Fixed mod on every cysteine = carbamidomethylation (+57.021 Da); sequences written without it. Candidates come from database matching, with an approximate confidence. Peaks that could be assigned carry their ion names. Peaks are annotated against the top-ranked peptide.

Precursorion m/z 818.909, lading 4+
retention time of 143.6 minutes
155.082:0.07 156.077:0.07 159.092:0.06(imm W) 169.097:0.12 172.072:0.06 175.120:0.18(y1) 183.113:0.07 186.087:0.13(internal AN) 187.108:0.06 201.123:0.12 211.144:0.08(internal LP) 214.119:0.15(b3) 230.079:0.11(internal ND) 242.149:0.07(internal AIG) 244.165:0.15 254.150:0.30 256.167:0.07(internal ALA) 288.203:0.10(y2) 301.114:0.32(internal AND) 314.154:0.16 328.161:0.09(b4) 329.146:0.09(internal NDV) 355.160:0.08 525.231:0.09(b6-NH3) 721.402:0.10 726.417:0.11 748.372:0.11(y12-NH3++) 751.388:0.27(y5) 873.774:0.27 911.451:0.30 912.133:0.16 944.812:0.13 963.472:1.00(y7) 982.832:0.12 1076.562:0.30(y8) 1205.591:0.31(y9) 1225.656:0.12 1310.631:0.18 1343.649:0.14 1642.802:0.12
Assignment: AAANDVINDQDHALAAIGGIHELPDYNWIR (prob. 0.90)
Molecular formula: C144H218N42O46
Monoisotopic mass: 3271.6010 Da
Observed mass: 3271.607 Da

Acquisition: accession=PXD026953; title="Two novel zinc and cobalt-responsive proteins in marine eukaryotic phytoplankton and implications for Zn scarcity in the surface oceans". Conditions of this sample: organism: Thalassiosira pseudonana; strain: CCMP1335; material: whole cells; treatment: cobalt added (no zinc); time: log phase; medium: EDTA-buffered trace metal seawater medium. The digest was prepared with trypsin. Source instrument: Q Exactive.